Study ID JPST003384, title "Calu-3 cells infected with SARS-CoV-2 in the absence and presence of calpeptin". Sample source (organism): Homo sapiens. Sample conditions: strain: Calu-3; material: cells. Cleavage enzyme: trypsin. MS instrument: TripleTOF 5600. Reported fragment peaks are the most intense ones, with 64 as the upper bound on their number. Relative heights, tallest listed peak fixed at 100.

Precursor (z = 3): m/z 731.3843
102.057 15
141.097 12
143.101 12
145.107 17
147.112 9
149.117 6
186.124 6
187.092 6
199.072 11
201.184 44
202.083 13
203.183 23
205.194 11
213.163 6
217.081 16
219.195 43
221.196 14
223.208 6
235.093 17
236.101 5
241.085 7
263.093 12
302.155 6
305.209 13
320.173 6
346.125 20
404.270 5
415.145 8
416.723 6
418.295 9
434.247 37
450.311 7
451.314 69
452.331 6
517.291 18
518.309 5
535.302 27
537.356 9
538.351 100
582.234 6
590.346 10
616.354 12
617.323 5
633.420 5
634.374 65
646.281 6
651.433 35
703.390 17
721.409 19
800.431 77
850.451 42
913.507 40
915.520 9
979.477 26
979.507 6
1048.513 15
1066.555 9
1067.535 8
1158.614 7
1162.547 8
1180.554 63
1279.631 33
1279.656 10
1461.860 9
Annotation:
y1 451.31
y2 538.35
y3 651.43
y4 800.43
y5 913.51
b1 434.25
b2 535.30
b3 634.37
b4 721.41
b5 850.45
b6 979.48
b8 1180.55
b9 1279.63
y3-H2O 633.42
b2-H2O 517.29
b3-H2O 616.35
b4-H2O 703.39
b7-H2O 1048.51
b8-H2O 1162.55
SE-H2O internal 199.07
SN internal 202.08
SE internal 217.08
SEE internal 346.13
Best hit: [iTRAQ8plex]-ETVSEESNVLC[Methylthio]LSK[iTRAQ8plex] 99%
Precursor error: -0.7 ppm
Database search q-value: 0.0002
Species: Homo sapiens
Observed mass: 2191.131 Da
Order not fixed by the main ion series: S7-N8